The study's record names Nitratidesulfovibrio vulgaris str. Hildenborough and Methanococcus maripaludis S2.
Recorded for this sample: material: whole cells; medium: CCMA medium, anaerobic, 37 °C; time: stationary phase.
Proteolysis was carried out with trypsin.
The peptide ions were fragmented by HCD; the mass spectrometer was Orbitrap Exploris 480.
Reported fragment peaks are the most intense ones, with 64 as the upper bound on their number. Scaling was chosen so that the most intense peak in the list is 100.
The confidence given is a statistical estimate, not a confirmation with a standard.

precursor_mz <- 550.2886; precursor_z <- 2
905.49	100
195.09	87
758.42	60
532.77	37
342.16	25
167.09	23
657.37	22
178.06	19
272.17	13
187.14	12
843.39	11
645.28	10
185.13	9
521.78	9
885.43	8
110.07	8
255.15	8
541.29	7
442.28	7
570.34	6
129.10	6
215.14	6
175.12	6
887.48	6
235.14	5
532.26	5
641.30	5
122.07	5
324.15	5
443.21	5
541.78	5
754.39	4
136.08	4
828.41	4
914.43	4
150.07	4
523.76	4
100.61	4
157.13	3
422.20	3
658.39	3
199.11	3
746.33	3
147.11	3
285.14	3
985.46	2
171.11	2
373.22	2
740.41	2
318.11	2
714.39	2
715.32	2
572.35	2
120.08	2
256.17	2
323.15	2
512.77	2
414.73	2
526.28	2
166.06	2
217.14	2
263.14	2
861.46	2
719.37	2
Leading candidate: GHFTSQGIPR (0.99)
Modified residues: none | Theoretical neutral mass: 1098.5570 Da | Explained intensity: 66% | Bond coverage: 9 of 9 | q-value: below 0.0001 | Protein: Oxidoreductase, FAD/NAD-binding family (DVU_2360, Q729J0) | Position in protein: 97-106 | Protein's organism: Nitratidesulfovibrio vulgaris | Precursor neutral mass: 1098.563 Da
Explained peaks: imm(H) = 110.07, imm(F) = 120.08, a_2 = 167.09, internal GI = 171.11, y_1 = 175.12, b_2 = 195.09, y_2-NH3 = 255.15, y_2 = 272.17, internal HF = 285.14, b_3-H2O = 324.15, b_3 = 342.16, y_4 = 442.28, b_4 = 443.21, y_9-H2O^2+ = 512.77, y_9^2+ = 521.78, precursor-H2O^2+ = 541.29, y_5 = 570.34, y_6 = 657.37, b_7 = 715.32, y_7-H2O = 740.41, y_7 = 758.42, b_8 = 828.41, y_8-H2O = 887.48, y_8 = 905.49